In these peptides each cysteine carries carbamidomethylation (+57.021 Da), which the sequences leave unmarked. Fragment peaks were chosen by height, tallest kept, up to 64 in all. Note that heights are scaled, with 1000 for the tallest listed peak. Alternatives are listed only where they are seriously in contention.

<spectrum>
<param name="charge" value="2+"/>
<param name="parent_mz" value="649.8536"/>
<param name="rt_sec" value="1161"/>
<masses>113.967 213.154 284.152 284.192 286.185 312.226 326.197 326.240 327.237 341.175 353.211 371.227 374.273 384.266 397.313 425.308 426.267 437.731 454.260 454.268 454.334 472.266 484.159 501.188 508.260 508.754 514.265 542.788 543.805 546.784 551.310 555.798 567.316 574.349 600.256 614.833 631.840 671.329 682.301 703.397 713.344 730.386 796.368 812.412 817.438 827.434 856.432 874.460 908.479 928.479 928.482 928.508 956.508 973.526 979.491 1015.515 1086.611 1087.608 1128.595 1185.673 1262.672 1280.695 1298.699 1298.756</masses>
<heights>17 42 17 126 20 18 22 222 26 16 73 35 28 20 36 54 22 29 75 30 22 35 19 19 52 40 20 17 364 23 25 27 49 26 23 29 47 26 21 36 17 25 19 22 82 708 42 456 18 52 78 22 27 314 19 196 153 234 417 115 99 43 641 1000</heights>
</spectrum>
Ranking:
#1 AVISTPYTYKR	99%
Mods: none
Theoretical neutral mass: 1297.7030 Da
Explained intensity: 38%
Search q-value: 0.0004
Measured neutral mass: 1297.693 Da
Order not shown by the fragments: A1-V2, T8-R11
Ions assigned: 284.19 = b3, 286.19 = y2-17, 353.21 = b4-18, 371.23 = b4, 454.27 = b5-18, 508.26 = y8^2, 551.31 = b6-18, 555.80 = y9-18^2, 567.32 = y4, 730.39 = y5, 827.43 = y6, 928.48 = y7, 1015.52 = y8, 1128.60 = y9, 1298.70 = precursor
Likely interfering peptide: VILVGNEEAVKK, 2+, precursor 649.88. Ions: 326.24 = b3, 374.27 = y3, 425.31 = b4, 574.35 = y5, 703.40 = y6, 817.44 = y7, 874.46 = y8, 973.53 = y9, 1086.61 = y10

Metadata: Digested with trypsin.